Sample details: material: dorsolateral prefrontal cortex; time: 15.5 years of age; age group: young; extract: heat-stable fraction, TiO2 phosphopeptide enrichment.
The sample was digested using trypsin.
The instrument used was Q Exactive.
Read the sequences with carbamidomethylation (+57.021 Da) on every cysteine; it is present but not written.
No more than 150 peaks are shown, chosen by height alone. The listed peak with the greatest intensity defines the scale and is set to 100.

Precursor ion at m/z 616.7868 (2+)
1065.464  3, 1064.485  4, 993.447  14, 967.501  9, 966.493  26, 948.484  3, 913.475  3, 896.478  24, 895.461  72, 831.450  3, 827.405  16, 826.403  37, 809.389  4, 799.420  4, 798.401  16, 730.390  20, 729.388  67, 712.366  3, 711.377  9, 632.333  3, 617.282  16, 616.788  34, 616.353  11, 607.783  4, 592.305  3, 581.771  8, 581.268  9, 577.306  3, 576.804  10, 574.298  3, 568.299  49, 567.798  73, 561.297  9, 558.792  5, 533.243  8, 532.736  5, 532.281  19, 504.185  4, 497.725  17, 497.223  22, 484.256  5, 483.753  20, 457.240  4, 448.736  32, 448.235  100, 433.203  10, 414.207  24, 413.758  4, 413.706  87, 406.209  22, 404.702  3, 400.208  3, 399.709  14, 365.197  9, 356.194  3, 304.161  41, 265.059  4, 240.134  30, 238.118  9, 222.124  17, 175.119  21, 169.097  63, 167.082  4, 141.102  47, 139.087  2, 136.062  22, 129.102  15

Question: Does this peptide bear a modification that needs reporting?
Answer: Yep: phosphorylation on S5.

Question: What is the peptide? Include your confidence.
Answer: APAPS[+79.9663]PAKEER - 99%

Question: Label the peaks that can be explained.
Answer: 141.102: a2 | 169.097: b2 | 175.119: y1 | 222.124: b3-H2O | 240.134: b3 | 265.059: int(PS[+79.9663]) | 304.161: y2 | 356.194: y6-H2O 2+ | 365.197: y6 2+ | 399.709: y7-H3PO4 2+ | 400.208: y7-H3PO4 2+ isotope | 406.209: b5-H3PO4 | 433.203: y3 | 448.235: y8-H3PO4 2+ | 448.736: y8-H3PO4 2+ isotope | 483.753: y9-H3PO4 2+ | 484.256: y9-H3PO4 2+ isotope | 497.223: y8 2+ | 497.725: y8 2+ isotope | 504.185: b5 | 532.281: y10-H3PO4 2+ | 532.736: y9 2+ | 561.297: y4 | 567.798: precursor-H3PO4 2+ | 568.299: precursor-H3PO4 2+ isotope | 574.298: b7-H3PO4 | 581.268: y10 2+ | 581.771: y10 2+ isotope | 607.783: precursor-H2O 2+ | 616.788: precursor 2+ | 632.333: y5 | 711.377: y6-H2O | 712.366: y6-NH3 | 729.388: y6 | 730.390: y6 isotope | 798.401: y7-H3PO4 | 895.461: y8-H3PO4 | 966.493: y9-H3PO4 | 967.501: y9-H3PO4 isotope | 993.447: y8 | 1064.485: y9

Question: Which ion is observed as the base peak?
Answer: The m/z 448.235 peak is y8-H3PO4 2+, meaning the last 8 residues (PSPAKEER), charge 2+ after loss of phosphoric acid.